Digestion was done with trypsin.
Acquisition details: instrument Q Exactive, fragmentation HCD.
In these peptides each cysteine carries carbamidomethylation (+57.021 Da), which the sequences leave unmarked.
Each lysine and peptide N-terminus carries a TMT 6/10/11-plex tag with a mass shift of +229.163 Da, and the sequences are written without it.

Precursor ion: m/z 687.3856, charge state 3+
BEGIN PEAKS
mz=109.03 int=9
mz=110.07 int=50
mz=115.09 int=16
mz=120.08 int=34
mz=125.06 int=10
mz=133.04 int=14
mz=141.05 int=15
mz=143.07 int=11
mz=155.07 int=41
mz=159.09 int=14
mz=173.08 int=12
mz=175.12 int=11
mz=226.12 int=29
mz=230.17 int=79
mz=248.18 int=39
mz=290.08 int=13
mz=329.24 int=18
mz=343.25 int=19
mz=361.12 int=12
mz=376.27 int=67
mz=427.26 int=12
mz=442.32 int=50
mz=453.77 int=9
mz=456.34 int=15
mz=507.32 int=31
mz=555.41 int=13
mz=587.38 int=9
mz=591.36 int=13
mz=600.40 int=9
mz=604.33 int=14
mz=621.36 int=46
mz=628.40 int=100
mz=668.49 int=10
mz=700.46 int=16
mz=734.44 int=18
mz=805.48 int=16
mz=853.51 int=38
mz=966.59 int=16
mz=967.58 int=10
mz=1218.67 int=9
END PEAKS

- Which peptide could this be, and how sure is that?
  VLWPQLCEALNMK
ID confidence: 0.99

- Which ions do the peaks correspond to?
  628.40 = b3; 230.17 = intact tag; 376.27 = y1; 442.32 = b2; 621.36 = y3; 853.51 = b5; 507.32 = y2; 226.12 = int(PQ); 329.24 = b1; 734.44 = y4; 805.48 = y5; 966.59 = b6; 159.09 = imm(W); 133.04 = imm(C(cam)); 290.08 = int(CE); 361.12 = int(CEA); 600.40 = a3